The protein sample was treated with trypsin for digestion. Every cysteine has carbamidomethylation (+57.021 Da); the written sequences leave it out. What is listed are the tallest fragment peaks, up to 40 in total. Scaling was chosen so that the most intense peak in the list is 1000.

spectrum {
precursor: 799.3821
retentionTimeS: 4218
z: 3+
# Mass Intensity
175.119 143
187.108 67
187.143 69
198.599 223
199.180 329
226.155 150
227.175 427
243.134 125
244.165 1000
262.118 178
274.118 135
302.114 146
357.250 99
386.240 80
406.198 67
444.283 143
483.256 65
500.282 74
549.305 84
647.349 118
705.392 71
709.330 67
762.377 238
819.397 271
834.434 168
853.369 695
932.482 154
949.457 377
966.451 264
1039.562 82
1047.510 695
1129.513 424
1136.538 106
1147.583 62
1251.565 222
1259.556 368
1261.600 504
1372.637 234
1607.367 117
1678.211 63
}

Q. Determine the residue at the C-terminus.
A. Residue: lysine (K).

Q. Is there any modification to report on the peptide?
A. Nope.

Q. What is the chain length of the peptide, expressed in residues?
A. Number of residues: 21.

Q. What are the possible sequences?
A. KGSINFDGLDVDWDENFSLPK - 99%

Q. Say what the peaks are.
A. 244.165 [y2], 357.250 [y3], 444.283 [y4], 705.392 [y6], 834.434 [y7], 949.457 [y8], 386.240 [b4], 500.282 [b5], 647.349 [b6], 762.377 [b7], 819.397 [b8], 932.482 [b9], 1047.510 [b10], 1261.600 [b12], 226.155 [y2-H2O], 483.256 [b5-NH3], 262.118 [int. NF], 274.118 [int. DW-CO], 302.114 [int. DW]

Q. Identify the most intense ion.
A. You are looking at y2 at m/z 244.165, which corresponds to the last 2 residues (PK), charge 1+.

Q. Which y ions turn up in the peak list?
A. y2, y3, y4, y6, y7 and y8.